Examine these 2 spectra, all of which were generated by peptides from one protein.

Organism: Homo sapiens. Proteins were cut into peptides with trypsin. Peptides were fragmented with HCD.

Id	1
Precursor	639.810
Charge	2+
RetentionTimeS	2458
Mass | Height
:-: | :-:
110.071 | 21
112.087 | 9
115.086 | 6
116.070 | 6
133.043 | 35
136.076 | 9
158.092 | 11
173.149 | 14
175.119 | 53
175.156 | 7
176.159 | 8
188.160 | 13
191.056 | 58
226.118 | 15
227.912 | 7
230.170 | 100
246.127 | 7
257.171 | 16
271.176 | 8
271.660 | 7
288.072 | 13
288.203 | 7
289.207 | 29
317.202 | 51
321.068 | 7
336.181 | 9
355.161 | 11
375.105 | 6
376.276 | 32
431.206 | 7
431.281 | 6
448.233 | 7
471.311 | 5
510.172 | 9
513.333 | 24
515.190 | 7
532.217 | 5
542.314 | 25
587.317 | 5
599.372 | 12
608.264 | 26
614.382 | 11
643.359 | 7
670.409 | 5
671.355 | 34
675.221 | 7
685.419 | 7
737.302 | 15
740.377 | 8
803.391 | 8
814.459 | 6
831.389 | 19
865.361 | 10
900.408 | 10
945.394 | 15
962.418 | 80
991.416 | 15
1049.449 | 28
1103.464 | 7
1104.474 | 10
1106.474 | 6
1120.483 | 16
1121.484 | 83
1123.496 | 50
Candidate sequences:
1. [+229.1629]-SPQEC[+57.0215]C[+57.0215]LR (almost certain, 99%)
Interpreted peaks:
y1	175.119
y2	288.203
y3	448.233
y4	608.264
y5	737.302
y6	865.361
y7	962.418
b1	317.202
b3	542.314
b4	671.355
b5	831.389
b6	991.416
y1-NH3	158.092
y2-NH3	271.176
y3-NH3	431.206
y7-NH3	945.394
a1	289.207
a4	643.359
a5	803.391
int PQE	355.161
int PQEC[+57.0215]	515.190
int PQEC[+57.0215]C[+57.0215]	675.221
immonium R-NH3	112.087
immonium C(cam)	133.043
whole tag	230.170

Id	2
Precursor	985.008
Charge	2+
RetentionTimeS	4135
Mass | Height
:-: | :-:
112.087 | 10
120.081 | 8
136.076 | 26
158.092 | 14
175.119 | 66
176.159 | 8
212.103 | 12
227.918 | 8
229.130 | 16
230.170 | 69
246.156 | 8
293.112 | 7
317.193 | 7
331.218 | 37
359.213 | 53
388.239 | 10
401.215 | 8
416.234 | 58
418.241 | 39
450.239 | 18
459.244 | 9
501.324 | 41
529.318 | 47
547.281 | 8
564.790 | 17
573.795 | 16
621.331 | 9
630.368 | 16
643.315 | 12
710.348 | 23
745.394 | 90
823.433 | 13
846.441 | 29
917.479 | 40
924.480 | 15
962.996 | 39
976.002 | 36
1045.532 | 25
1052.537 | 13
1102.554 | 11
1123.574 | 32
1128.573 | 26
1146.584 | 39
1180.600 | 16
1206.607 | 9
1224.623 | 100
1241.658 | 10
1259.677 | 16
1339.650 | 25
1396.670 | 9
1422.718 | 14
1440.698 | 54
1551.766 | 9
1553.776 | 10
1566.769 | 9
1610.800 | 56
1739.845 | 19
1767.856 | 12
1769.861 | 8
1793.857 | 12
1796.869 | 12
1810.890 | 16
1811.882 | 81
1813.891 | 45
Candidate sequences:
1. [+229.1629]-EGITDTAQTIYETAAR (almost certain, 99%)
Interpreted peaks:
y1	175.119
y2	246.156
y3	317.193
y4	418.241
y5	547.281
y6	710.348
y7	823.433
y8	924.480
y9	1052.537
y10	1123.574
y11	1224.623
y12	1339.650
y13	1440.698
y14	1553.776
y15	1610.800
b1	359.213
b2	416.234
b3	529.318
b4	630.368
b5	745.394
b6	846.441
b7	917.479
b8	1045.532
b9	1146.584
b10	1259.677
b12	1551.766
y1-NH3	158.092
y2-NH3	229.130
y4-NH3	401.215
y11-H2O	1206.607
b9-H2O	1128.573
b10-H2O	1241.658
a1	331.218
a2	388.239
a3	501.324
precursor-H2O 2+	976.002
int YE	293.112
immonium R-NH3	112.087
immonium Y	136.076
whole tag	230.170

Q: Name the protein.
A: Autophagy-related protein 2 homolog B (ATG2B, Q96BY7).